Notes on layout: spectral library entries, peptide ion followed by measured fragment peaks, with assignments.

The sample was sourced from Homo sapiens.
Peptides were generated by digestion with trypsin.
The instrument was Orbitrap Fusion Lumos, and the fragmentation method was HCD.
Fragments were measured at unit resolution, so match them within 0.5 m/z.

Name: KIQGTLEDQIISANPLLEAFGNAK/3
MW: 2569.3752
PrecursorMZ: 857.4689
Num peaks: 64
183.11 16
201.11 12 y2-NH3+
211.10 12
244.12 15
370.22 12 b3+
389.19 20 y4+
451.91 12
498.31 13
507.34 15 b9++
528.27 14 b5+
530.44 31 y10++
536.24 22 y5+
541.48 12
548.21 18
549.29 16
563.73 12 b10++
564.68 12
570.27 14
578.15 14
579.13 17
587.27 11 y11++
599.28 12
607.26 23 y6+
620.25 13 b11++
641.35 13 b6+
649.17 18
650.17 15
736.31 36 y7+
737.38 15 y7+ isotope
770.35 20 b7+
818.40 14
819.37 16
849.40 24 y8+
850.31 19
851.63 14 precursor-H2O+++
885.38 15 b8+
962.45 21 y9+
965.42 21 y18++
966.44 37
967.45 16
1013.46 76 b9+
1014.42 45 b9+ isotope
1015.42 13
1059.53 100 y10+
1060.48 73 y10+ isotope
1061.49 21
1065.54 13
1087.50 15
1088.49 13
1098.46 12
1126.47 57 b10+
1127.46 35 b10+ isotope
1128.49 24
1173.54 29 y11+
1174.51 23 y11+ isotope
1186.57 17
1239.55 14 b11+
1240.60 18
1244.57 15 y12+
1245.61 14 y12+ isotope
1331.57 33 y13+
1332.58 24 y13+ isotope
1333.60 13
1445.67 13
Posterior probability: 99%